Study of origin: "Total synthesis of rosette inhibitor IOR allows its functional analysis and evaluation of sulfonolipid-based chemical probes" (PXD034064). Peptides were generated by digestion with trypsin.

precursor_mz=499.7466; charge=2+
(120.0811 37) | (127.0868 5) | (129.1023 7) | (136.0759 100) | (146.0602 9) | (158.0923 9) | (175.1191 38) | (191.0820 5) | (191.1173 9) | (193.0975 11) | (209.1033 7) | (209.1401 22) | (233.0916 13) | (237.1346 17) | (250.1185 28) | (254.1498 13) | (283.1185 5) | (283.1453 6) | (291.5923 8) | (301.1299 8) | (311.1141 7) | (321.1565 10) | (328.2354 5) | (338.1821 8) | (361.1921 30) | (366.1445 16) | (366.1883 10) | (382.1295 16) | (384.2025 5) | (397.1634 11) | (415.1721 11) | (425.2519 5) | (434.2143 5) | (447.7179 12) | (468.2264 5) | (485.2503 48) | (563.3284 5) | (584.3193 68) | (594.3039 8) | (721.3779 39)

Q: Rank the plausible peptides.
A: NYHVFYR (0.99)

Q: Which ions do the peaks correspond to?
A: immonium F 120.0811 | immonium Y 136.0759 | y1-NH3 158.0923 | y1 175.1191 | int HV-CO 209.1401 | int HV 237.1346 | a2 250.1185 | int YH 301.1299 | y2-NH3 321.1565 | y2 338.1821 | y5²⁺ 361.1921 | int HVF 384.2025 | b3-H2O 397.1634 | b3 415.1721 | y6-NH3²⁺ 434.2143 | y3-NH3 468.2264 | y3 485.2503 | y4 584.3193 | y5 721.3779

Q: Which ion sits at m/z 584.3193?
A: The m/z 584.3193 peak is y4, meaning the last 4 residues (VFYR), charge 1+.

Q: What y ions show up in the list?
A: y1, y2, y3, y4 and y5.